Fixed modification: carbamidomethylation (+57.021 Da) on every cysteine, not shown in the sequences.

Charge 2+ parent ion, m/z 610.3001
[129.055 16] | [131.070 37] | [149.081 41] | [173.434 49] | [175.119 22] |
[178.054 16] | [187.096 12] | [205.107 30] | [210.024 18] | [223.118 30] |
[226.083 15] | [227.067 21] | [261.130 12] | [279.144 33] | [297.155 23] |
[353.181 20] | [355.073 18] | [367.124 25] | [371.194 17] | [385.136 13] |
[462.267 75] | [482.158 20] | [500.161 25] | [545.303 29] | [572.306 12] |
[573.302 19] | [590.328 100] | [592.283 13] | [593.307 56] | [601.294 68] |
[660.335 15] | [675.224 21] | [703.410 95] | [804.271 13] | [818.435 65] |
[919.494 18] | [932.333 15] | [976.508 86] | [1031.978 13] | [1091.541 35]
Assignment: QDGTDLQSSLR
Confidence in the match: confident, 99%
Elemental formula: C48H82N16O21 | Theoretical neutral mass: 1218.5840 Da | Precursor mass error: +1.3 ppm | Matched intensity: 53% | Backbone bonds with an ion: 8 of 10 | Protein: Pericentrin (Pcnt, P48725) | Protein positions: 2662-2672 | Taxon: Mus musculus | Measured neutral mass: 1218.586 Da | Residues the ladder does not order: S8-L10
Peak assignments: 175.119 is y1, 226.083 is b2-H2O, 227.067 is b2-NH3, 385.136 is b4-NH3, 462.267 is y4, 500.161 is b5-NH3, 572.306 is y5-H2O, 573.302 is y5-NH3, 590.328 is y5, 601.294 is prec-H2O 2+, 703.410 is y6, 818.435 is y7, 919.494 is y8, 976.508 is y9, 1091.541 is y10

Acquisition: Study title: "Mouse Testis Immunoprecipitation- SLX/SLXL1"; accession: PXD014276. The biological material was derived from Mus musculus. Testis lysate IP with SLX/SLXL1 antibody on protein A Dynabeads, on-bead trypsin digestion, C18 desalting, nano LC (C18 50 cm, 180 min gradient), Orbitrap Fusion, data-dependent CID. Sample details: material: testis lysate; treatment: SLX/SLXL1 antibody immunoprecipitation. For digestion, trypsin was used. Ions fragmented via HCD.